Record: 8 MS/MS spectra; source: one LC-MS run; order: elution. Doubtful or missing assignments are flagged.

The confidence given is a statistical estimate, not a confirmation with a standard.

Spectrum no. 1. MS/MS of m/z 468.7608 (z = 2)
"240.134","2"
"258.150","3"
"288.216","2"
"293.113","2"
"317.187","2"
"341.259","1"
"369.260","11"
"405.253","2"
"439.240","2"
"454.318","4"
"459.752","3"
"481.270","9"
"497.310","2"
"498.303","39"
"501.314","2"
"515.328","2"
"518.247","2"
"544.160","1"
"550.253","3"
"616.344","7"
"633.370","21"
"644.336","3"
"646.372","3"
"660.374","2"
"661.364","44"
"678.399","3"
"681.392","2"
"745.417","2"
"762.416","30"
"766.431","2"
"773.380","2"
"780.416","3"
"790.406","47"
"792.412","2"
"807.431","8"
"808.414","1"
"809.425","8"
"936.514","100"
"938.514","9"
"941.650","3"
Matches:
#1 RLVEYEK - 95%
Modified residues: none; Backbone bonds with an ion: 5 of 6; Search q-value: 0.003; Protein: Alpha-glycosyltransferase-like protein Glycosyltransferase family 4 (Fjoh_0338, A5FN53); Measured neutral mass: 935.507 Da
What each peak is:
"240.134","2" ?
"258.150","3" ?
"288.216","2" ?
"293.113","2" EY internal
"317.187","2" ?
"341.259","1" ?
"369.260","11" b3
"405.253","2" ?
"439.240","2" ?
"454.318","4" ?
"459.752","3" prec-H2O++
"481.270","9" b4-NH3
"497.310","2" ?
"498.303","39" b4
"501.314","2" ?
"515.328","2" ?
"518.247","2" ?
"544.160","1" ?
"550.253","3" y4-H2O
"616.344","7" ?
"633.370","21" a5
"644.336","3" b5-NH3
"646.372","3" ?
"660.374","2" ?
"661.364","44" b5
"678.399","3" ?
"681.392","2" ?
"745.417","2" ?
"762.416","30" a6
"766.431","2" ?
"773.380","2" b6-NH3
"780.416","3" y6
"790.406","47" b6
"792.412","2" ?
"807.431","8" ?
"808.414","1" ?
"809.425","8" ?
"936.514","100" prec
"938.514","9" ?
"941.650","3" ?

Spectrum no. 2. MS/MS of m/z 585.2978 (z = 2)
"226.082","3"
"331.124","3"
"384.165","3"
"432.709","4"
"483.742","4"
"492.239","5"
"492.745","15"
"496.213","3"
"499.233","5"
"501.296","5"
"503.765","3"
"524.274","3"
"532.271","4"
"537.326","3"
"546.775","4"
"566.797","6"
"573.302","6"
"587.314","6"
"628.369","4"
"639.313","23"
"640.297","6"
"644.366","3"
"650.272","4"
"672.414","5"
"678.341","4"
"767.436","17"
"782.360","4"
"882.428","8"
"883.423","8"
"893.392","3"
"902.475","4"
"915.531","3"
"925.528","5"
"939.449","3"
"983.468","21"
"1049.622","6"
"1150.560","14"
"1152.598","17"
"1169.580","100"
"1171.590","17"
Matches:
#1 SVTDKFSTER - 90%
Modified residues: none; Backbone bonds with an ion: 4 of 9; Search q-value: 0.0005; Protein: Peptidase S8/S53 domain-containing protein (Fjoh_3058, A5FFE9); Measured neutral mass: 1168.581 Da
What each peak is:
"226.082","3" ?
"331.124","3" ?
"384.165","3" ?
"432.709","4" y7-H2O++
"483.742","4" ?
"492.239","5" y4
"492.745","15" ?
"496.213","3" ?
"499.233","5" ?
"501.296","5" ?
"503.765","3" ?
"524.274","3" ?
"532.271","4" ?
"537.326","3" ?
"546.775","4" ?
"566.797","6" ?
"573.302","6" ?
"587.314","6" ?
"628.369","4" ?
"639.313","23" y5
"640.297","6" ?
"644.366","3" ?
"650.272","4" ?
"672.414","5" ?
"678.341","4" b6
"767.436","17" ?
"782.360","4" ?
"882.428","8" y7
"883.423","8" ?
"893.392","3" ?
"902.475","4" ?
"915.531","3" ?
"925.528","5" ?
"939.449","3" ?
"983.468","21" y8
"1049.622","6" ?
"1150.560","14" ?
"1152.598","17" ?
"1169.580","100" prec
"1171.590","17" ?

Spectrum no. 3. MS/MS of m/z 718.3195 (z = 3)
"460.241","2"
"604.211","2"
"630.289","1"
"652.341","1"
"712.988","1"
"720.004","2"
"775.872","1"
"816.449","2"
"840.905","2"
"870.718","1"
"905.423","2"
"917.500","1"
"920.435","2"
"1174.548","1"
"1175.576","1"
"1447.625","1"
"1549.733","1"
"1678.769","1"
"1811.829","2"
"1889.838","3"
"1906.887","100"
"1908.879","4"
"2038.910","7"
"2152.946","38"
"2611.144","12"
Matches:
#1 DMPMEMDKEETKLDTPDK - 99%
Modified residues: none; Backbone bonds with an ion: 9 of 17; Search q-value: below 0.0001; Protein: Multicopper oxidase, type 3 (Fjoh_3078, A5FFC4); Measured neutral mass: 2151.937 Da
What each peak is:
"460.241","2" y4
"604.211","2" b5
"630.289","1" ?
"652.341","1" y11++
"712.988","1" ?
"720.004","2" ?
"775.872","1" ?
"816.449","2" y7
"840.905","2" ?
"870.718","1" ?
"905.423","2" y15++
"917.500","1" y8
"920.435","2" ?
"1174.548","1" ?
"1175.576","1" y10
"1447.625","1" ?
"1549.733","1" y13
"1678.769","1" y14
"1811.829","2" ?
"1889.838","3" y16-NH3
"1906.887","100" y16
"1908.879","4" ?
"2038.910","7" ?
"2152.946","38" prec
"2611.144","12" ?

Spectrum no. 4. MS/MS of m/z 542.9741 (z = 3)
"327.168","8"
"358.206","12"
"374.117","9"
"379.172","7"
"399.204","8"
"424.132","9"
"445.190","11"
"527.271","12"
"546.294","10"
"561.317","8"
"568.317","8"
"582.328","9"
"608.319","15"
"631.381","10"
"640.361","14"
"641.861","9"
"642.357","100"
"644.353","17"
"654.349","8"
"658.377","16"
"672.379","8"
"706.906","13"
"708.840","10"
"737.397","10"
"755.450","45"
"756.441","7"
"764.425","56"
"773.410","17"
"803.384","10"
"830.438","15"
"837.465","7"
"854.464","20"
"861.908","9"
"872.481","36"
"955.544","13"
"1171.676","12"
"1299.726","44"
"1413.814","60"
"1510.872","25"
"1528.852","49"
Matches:
#1 VDLTDKTVIGNINPK - 99%
Modified residues: none; Backbone bonds with an ion: 8 of 14; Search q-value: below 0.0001; Protein: TonB-linked outer membrane protein, SusC/RagA family (SAMN05444388_103166, A0A1M5KPX7); Measured neutral mass: 1625.900 Da
What each peak is:
"327.168","8" ?
"358.206","12" y3
"374.117","9" ?
"379.172","7" ?
"399.204","8" ?
"424.132","9" ?
"445.190","11" DLTD internal
"527.271","12" ?
"546.294","10" ?
"561.317","8" ?
"568.317","8" y5-NH3
"582.328","9" ?
"608.319","15" ?
"631.381","10" ?
"640.361","14" ?
"641.861","9" y12-NH3++
"642.357","100" y6
"644.353","17" ?
"654.349","8" b6-H2O
"658.377","16" ?
"672.379","8" ?
"706.906","13" y13++
"708.840","10" ?
"737.397","10" ?
"755.450","45" y7
"756.441","7" ?
"764.425","56" y14++
"773.410","17" b7
"803.384","10" ?
"830.438","15" ?
"837.465","7" ?
"854.464","20" b8-H2O
"861.908","9" ?
"872.481","36" b8
"955.544","13" y9
"1171.676","12" ?
"1299.726","44" y12
"1413.814","60" ?
"1510.872","25" ?
"1528.852","49" ?

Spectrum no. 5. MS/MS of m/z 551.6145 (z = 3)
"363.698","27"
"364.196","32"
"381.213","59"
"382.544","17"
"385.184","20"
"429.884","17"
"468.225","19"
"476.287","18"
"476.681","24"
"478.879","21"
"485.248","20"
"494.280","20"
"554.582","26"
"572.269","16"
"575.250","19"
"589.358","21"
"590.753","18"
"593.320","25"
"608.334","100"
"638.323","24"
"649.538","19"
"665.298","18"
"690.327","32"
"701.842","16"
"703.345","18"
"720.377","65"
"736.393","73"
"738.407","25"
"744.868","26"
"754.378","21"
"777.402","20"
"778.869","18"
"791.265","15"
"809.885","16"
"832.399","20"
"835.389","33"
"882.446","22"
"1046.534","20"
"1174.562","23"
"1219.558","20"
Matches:
#1 VDKTYFYQNIFSK - 90%
Modified residues: none; Backbone bonds with an ion: 5 of 12; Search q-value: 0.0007; Protein: Uncharacterized iron-regulated membrane protein (SAMN05444388_11215, A0A1M5TSN6); Measured neutral mass: 1651.822 Da
What each peak is:
"363.698","27" ?
"364.196","32" ?
"381.213","59" y3
"382.544","17" ?
"385.184","20" ?
"429.884","17" ?
"468.225","19" ?
"476.287","18" y4-H2O
"476.681","24" ?
"478.879","21" ?
"485.248","20" ?
"494.280","20" ?
"554.582","26" ?
"572.269","16" ?
"575.250","19" TYFY internal
"589.358","21" ?
"590.753","18" ?
"593.320","25" ?
"608.334","100" y5
"638.323","24" ?
"649.538","19" ?
"665.298","18" ?
"690.327","32" ?
"701.842","16" b11-NH3++
"703.345","18" ?
"720.377","65" ?
"736.393","73" y6
"738.407","25" ?
"744.868","26" b12-H2O++
"754.378","21" b6
"777.402","20" ?
"778.869","18" ?
"791.265","15" ?
"809.885","16" ?
"832.399","20" ?
"835.389","33" ?
"882.446","22" y7-NH3
"1046.534","20" y8
"1174.562","23" ?
"1219.558","20" ?

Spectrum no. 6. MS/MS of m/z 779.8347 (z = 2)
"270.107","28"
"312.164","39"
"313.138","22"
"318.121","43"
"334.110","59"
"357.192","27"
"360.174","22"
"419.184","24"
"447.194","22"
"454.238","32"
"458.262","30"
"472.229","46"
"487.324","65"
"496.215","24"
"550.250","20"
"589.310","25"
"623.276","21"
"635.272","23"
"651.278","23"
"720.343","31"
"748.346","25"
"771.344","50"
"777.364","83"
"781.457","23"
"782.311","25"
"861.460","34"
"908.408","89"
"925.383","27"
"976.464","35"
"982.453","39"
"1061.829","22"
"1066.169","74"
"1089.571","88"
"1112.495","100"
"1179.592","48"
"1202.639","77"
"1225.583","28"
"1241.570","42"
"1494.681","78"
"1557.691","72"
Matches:
#1 M(+15.99)GELGFMGMMVDPK - 90%
Modified residues: oxidation on M1; Backbone bonds with an ion: 7 of 13; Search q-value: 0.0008; Measured neutral mass: 1557.655 Da
What each peak is:
"270.107","28" b3-CH4SO
"312.164","39" ?
"313.138","22" ?
"318.121","43" ?
"334.110","59" b3
"357.192","27" ?
"360.174","22" ?
"419.184","24" ?
"447.194","22" b4
"454.238","32" ?
"458.262","30" y4
"472.229","46" ?
"487.324","65" ?
"496.215","24" ?
"550.250","20" ?
"589.310","25" y5
"623.276","21" ?
"635.272","23" ?
"651.278","23" b6
"720.343","31" y6
"748.346","25" ?
"771.344","50" ?
"777.364","83" y7
"781.457","23" ?
"782.311","25" b7
"861.460","34" ?
"908.408","89" y8
"925.383","27" ?
"976.464","35" ?
"982.453","39" ?
"1061.829","22" ?
"1066.169","74" ?
"1089.571","88" ?
"1112.495","100" y10
"1179.592","48" ?
"1202.639","77" ?
"1225.583","28" y11
"1241.570","42" ?
"1494.681","78" ?
"1557.691","72" ?

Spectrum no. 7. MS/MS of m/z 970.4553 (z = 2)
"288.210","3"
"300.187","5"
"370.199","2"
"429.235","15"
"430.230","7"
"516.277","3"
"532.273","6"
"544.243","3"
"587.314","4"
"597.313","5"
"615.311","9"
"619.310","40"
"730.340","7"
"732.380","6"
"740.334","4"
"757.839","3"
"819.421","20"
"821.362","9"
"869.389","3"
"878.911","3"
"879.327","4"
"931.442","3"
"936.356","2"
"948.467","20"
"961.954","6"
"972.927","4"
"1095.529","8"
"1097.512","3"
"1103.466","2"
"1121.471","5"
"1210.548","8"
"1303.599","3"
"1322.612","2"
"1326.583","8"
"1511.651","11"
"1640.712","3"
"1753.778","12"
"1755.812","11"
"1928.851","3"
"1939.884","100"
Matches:
#1 SVIEWDDFESISDEIR - 50%
#2 SVLEWDDFESISDEIR - 50%
Measured neutral mass: 1938.896 Da
What each peak is (first sequence):
"288.210","3" ?
"300.187","5" b3
"370.199","2" ?
"429.235","15" b4
"430.230","7" ?
"516.277","3" ?
"532.273","6" y4
"544.243","3" IEWD internal
"587.314","4" a5
"597.313","5" b5-H2O
"615.311","9" b5
"619.310","40" y5
"730.340","7" b6
"732.380","6" y6
"740.334","4" ?
"757.839","3" ?
"819.421","20" y7
"821.362","9" ?
"869.389","3" ?
"878.911","3" ?
"879.327","4" ?
"931.442","3" y8-NH3
"936.356","2" ?
"948.467","20" y8
"961.954","6" prec-NH3++
"972.927","4" ?
"1095.529","8" y9
"1097.512","3" ?
"1103.466","2" b9-H2O
"1121.471","5" b9
"1210.548","8" y10
"1303.599","3" b11-H2O
"1322.612","2" ?
"1326.583","8" ?
"1511.651","11" y12
"1640.712","3" y13
"1753.778","12" y14
"1755.812","11" ?
"1928.851","3" ?
"1939.884","100" prec

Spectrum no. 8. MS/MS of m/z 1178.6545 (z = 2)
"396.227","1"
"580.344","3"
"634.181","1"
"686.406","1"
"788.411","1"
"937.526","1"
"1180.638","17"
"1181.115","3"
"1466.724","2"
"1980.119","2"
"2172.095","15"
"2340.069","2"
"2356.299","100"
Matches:
#1 LDFPVLAAPAVTFGDITEVPKR - 60%
Measured neutral mass: 2355.294 Da
What each peak is:
"396.227","1" ?
"580.344","3" ?
"634.181","1" ?
"686.406","1" ?
"788.411","1" ?
"937.526","1" ?
"1180.638","17" ?
"1181.115","3" ?
"1466.724","2" ?
"1980.119","2" ?
"2172.095","15" ?
"2340.069","2" ?
"2356.299","100" prec

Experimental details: Source species: Flavobacterium johnsoniae. The digestion used trypsin. Measurements were performed with timsTOF Pro as the instrument.